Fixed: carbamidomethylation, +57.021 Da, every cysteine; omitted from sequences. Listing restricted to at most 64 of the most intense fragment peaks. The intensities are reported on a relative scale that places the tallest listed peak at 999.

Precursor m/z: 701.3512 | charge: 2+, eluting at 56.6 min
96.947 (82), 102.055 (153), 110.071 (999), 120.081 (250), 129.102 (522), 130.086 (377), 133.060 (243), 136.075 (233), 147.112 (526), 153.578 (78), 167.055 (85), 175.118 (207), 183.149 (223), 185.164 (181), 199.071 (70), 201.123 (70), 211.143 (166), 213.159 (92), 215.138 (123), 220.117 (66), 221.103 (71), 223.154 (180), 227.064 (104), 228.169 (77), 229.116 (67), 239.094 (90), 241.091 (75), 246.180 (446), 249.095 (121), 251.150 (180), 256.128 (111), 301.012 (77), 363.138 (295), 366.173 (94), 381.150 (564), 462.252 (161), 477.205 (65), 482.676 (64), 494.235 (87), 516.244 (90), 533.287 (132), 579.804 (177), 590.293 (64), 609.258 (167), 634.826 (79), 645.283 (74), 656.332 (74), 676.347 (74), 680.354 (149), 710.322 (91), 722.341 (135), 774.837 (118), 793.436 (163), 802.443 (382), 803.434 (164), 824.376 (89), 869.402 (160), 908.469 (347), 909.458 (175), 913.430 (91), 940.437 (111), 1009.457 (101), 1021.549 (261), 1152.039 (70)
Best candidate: DQHLDLFASEVK
Match confidence: 99%
Other possibilities: none in contention
Bond coverage: 9 of 11
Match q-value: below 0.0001
Taxon: Nitrospira moscoviensis
Fragment matches:
110.07: immonium H
381.15: b3
147.11: y1
129.10: y1-18
246.18: y2
130.09: y1-17
908.47: y8
363.14: b3-18
1021.55: y9
120.08: immonium F
223.15: int(HL-28)
251.15: int(HL)
579.80: y10^2
609.26: b5
793.44: y7
462.25: y4
869.40: b7
102.06: immonium E
680.35: y6
722.34: b6
533.29: y5
940.44: b8
227.06: b2-17
1009.46: b9-18
366.17: int(HLD)
494.24: b4
634.83: y11-18^2
228.17: y2-18
201.12: int(LD-28)
229.12: int(LD)
477.21: b4-17

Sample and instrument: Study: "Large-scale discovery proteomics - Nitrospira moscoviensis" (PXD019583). The material is from Nitrospira moscoviensis. The sample: run type: fraction series; strain: M-1; genome: NZ_CP011801.1; material: cells; medium: NOB mineral salts medium with nitrite; setting: membrane bioreactor, steady state; extract: soluble protein fraction, high pH reversed-phase fractionated; fraction: high pH fraction 8. The proteins underwent trypsin digestion. The mass spectrometer was Q Exactive.